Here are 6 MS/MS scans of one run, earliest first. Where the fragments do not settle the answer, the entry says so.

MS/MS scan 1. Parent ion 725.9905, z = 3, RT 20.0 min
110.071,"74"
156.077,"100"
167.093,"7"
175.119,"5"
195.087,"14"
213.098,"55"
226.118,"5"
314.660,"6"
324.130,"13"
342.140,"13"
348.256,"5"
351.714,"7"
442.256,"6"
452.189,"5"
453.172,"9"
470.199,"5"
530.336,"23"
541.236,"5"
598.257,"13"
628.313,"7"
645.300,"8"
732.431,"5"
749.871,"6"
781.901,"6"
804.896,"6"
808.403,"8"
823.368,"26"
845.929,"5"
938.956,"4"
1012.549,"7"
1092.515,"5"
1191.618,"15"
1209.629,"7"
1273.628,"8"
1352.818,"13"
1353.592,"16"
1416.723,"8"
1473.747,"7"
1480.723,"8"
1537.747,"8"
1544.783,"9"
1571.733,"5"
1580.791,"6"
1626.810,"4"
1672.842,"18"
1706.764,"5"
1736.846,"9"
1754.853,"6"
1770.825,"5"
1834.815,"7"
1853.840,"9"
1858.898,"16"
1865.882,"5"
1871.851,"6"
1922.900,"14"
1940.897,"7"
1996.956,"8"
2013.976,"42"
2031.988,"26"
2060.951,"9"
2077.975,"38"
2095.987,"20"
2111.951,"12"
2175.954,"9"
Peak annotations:
110.07: immonium H
156.08: y(1)
195.09: y(2)-H2O
213.10: y(2)
324.13: y(3)-H2O
342.14: y(3)
452.19: y(4)-H2O
453.17: y(4)-NH3
470.20: y(4)
541.24: y(5)
598.26: y(6)
804.90: b(12)-H3PO4++
1480.72: b(10)-H3PO4
1537.75: b(11)-H3PO4
1571.73: b(11)-CH4SO
1706.76: b(12)
1736.85: b(13)-H3PO4
1770.83: b(13)-CH4SO
1834.82: b(13)
1865.88: b(14)-H3PO4
1922.90: b(15)-H3PO4
2175.95: p
Ranking:
1. (+304.21)-QS(+79.97)PTHEM(+15.99)NPRGAQEGH - 0.80
2. (+304.21)-QSPT(+79.97)HEM(+15.99)NPRGAQEGH - 0.05
Localization is not certain.

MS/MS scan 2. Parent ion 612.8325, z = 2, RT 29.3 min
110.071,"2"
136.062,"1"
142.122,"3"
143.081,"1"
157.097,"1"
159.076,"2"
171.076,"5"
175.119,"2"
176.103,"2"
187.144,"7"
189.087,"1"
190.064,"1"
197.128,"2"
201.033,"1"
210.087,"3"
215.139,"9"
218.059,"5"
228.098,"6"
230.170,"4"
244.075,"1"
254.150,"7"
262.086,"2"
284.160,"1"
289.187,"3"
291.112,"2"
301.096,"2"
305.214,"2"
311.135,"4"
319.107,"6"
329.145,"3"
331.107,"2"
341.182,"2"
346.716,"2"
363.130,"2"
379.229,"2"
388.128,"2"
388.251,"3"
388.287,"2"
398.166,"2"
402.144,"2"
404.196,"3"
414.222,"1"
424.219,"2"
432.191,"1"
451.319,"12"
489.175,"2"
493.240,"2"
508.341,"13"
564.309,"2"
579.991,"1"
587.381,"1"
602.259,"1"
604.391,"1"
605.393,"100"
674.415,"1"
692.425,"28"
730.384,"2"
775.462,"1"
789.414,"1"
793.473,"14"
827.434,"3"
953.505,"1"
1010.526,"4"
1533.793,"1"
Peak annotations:
159.08: internal TG
171.08: internal TS-H2O
187.14: a(2)
189.09: internal TS
190.06: internal GC(+57.02)-CO
197.13: b(2)-H2O
215.14: b(2)
218.06: internal GC(+57.02)
244.08: internal C(+57.02)T-H2O
254.15: b(3)-H2O
262.09: internal C(+57.02)T
301.10: internal TGC(+57.02)-H2O
305.21: cleaved tag
319.11: internal TGC(+57.02)
346.72: y(4)++
404.20: a(4)
432.19: b(4)
451.32: y(1)
508.34: y(2)
587.38: y(3)-H2O
602.26: b(6)-H2O
605.39: y(3)
674.42: y(4)-H2O
692.43: y(4)
775.46: y(5)-H2O
793.47: y(5)
953.51: y(6)
1010.53: y(7)
Ranking:
1. ITGC(+57.02)TSPGK(+304.21) - 0.99
Precursor error: -0.0 ppm
Bonds covered: 7 of 8
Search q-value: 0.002
Species: Rattus norvegicus

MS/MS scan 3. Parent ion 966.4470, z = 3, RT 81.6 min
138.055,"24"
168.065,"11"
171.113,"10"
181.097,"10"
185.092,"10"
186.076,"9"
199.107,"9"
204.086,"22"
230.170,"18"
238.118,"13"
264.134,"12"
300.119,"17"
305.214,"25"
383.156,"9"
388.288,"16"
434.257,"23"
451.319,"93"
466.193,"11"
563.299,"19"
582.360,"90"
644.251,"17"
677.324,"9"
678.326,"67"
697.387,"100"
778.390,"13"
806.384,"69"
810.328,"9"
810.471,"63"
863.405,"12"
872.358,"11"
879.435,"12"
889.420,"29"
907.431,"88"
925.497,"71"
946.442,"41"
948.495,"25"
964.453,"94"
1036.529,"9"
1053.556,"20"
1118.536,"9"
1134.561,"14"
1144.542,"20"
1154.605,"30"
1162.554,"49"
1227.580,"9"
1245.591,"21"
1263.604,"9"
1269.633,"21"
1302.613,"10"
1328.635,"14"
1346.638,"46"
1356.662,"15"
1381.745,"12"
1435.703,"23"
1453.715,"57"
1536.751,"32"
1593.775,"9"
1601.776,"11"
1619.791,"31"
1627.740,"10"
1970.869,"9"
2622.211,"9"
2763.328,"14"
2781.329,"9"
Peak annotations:
171.11: internal PT-CO
181.10: internal PT-H2O
185.09: internal PS
199.11: internal PT
300.12: internal PSD
305.21: cleaved tag
434.26: b(1)
451.32: y(1)
563.30: b(2)
582.36: y(2)
644.25: internal PSDTQD
678.33: b(3)
697.39: y(3)
778.39: a(4)
806.38: b(4)
810.47: y(4)
889.42: b(5)-H3PO4
925.50: y(5)
946.44: b(6)-H3PO4
1036.53: y(6)-NH3
1053.56: y(6)
1144.54: b(8)-H3PO4
1154.61: y(7)
1245.59: b(9)-H3PO4
1269.63: y(8)
1346.64: b(10)-H3PO4
1356.66: y(9)
1435.70: y(10)-H2O
1453.72: y(10)
1536.75: y(11)-H2O
Ranking:
1. (+304.21)-EEN(+0.98)QT(+79.97)GPTTTPSDTQDLDMK(+304.21) - 0.90
Precursor error: +0.3 ppm
Bonds covered: 14 of 19
Species: Rattus norvegicus

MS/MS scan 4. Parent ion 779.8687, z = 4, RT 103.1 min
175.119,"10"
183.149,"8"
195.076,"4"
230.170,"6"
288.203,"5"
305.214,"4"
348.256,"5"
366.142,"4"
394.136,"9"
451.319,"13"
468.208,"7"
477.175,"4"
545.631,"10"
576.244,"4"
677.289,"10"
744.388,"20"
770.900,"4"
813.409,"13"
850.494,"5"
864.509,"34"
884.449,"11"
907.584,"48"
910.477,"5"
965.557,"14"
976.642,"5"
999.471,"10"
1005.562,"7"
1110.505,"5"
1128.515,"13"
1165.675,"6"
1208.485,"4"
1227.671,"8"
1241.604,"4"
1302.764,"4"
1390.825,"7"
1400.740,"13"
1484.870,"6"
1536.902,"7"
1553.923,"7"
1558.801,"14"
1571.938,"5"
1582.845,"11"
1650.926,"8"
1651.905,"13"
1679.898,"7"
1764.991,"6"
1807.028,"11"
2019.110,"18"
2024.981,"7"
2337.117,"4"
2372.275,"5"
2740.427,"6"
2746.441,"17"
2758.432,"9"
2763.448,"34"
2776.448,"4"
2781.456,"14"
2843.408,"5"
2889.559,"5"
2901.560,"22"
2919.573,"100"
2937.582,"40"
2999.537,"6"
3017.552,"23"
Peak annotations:
175.12: y(1)
288.20: y(2)
305.21: cleaved tag
744.39: y(6)
813.41: y(7)-H3PO4
884.45: y(8)-H3PO4
907.58: b(3)-H3PO4
999.47: y(9)-H3PO4
1005.56: b(3)
1128.52: y(10)-H3PO4
1208.49: y(10)-H2O
1241.60: y(11)-H3PO4
1302.76: b(7)-H3PO4
1400.74: b(7)
1582.85: b(9)-H3PO4
1679.90: b(10)-H3PO4
Ranking:
1. (+304.21)-SK(+304.21)T(+79.97)PPSNLS(+79.97)PIEDAS(+79.97)PTEELR - 0.70
2. (+304.21)-S(+79.97)K(+304.21)TPPSNLS(+79.97)PIEDAS(+79.97)PTEELR - 0.25
Localization is not certain.
Species: Rattus norvegicus

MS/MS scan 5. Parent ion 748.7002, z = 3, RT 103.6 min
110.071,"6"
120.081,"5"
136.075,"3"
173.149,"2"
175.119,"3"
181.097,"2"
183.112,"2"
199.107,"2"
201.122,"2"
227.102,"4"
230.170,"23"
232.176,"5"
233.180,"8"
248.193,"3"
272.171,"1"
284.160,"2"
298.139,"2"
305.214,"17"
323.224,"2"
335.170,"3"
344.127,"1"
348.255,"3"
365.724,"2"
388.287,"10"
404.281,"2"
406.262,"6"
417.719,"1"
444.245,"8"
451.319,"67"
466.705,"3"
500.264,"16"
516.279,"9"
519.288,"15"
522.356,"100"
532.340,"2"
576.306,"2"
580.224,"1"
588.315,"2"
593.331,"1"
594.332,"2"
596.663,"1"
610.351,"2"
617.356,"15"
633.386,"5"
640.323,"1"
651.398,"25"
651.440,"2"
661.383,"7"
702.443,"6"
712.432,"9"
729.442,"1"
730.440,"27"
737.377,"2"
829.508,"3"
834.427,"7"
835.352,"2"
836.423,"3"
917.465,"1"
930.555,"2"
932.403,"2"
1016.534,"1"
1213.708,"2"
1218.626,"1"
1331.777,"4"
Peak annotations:
175.12: y(1)
305.21: cleaved tag
406.26: b(1)
417.72: y(8)-H3PO4++
466.71: y(8)++
500.26: y(4)
617.36: b(3)
640.32: y(6)-H3PO4
702.44: a(4)
712.43: b(4)-H2O
730.44: b(4)
737.38: y(7)-H3PO4
829.51: b(5)
834.43: y(8)-H3PO4
835.35: y(7)
930.56: b(6)
932.40: y(8)
1213.71: b(9)-H3PO4
Ranking:
1. (+304.21)-TPNIVTTVT(+79.97)PPGT(+79.97)PPMR at M+1 - 0.70
2. (+304.21)-TPNIVTT(+79.97)VTPPGT(+79.97)PPMR at M+1 - 0.30
Localization is not certain.
Species: Rattus norvegicus

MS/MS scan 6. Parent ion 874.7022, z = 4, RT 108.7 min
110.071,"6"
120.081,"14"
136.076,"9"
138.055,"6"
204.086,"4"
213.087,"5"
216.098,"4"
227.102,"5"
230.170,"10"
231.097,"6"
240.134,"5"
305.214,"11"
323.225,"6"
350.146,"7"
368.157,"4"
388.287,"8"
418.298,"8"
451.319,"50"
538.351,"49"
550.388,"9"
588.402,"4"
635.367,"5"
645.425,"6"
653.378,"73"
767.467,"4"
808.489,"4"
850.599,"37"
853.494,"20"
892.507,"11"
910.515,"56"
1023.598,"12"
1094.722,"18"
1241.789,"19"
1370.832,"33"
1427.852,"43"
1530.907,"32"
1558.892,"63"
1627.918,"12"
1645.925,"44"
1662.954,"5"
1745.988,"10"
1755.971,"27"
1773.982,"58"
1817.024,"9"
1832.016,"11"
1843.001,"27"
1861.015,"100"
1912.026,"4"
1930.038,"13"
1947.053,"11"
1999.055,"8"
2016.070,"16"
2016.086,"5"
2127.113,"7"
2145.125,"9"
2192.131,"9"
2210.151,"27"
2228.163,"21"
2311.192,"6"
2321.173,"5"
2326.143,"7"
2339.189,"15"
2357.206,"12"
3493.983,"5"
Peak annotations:
120.08: immonium F
213.09: internal TE-H2O
216.10: internal SQ
231.10: internal TE
305.21: cleaved tag
418.30: b(1)
451.32: y(1)
538.35: y(2)
635.37: y(3)-H2O
653.38: y(3)
850.60: b(2)
853.49: y(5)
892.51: y(6)-H2O
910.52: y(6)
1023.60: y(7)
1094.72: b(4)
1241.79: b(5)
1370.83: b(6)
1427.85: b(7)
1530.91: a(8)
1558.89: b(8)
1627.92: b(9)-H2O
1645.93: b(9)
1745.99: a(10)
1755.97: b(10)-H2O
1773.98: b(10)
1843.00: b(11)-H2O
1861.02: b(11)
1930.04: b(12)-H3PO4
2145.13: b(14)-H3PO4
2326.14: b(15)-H2O
Ranking:
1. (+304.21)-LK(+304.21)PFFEGMSQSS(+79.97)SQTEIGSLN(+0.98)SK(+304.21) - 0.90
Precursor error: -0.8 ppm
Bonds covered: 16 of 22
Species: Rattus norvegicus

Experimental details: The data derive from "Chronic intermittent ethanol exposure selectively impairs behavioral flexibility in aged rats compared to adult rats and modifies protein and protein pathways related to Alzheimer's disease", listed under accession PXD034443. The origin of the sample is Rattus norvegicus. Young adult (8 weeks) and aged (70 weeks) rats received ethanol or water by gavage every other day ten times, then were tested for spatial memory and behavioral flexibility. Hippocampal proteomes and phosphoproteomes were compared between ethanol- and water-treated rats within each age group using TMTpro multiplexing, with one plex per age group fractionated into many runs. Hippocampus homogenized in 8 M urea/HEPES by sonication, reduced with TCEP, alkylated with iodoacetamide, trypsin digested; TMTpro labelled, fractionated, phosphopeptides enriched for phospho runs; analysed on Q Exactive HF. Experimental condition: material: hippocampus; time: aged (70 weeks old at start); extract: phosphopeptide enrichment; tmt mix: ethanol gavage and water gavage rats; fraction: 11. Proteins were digested with trypsin. Tandem mass spectra were obtained on Q Exactive HF.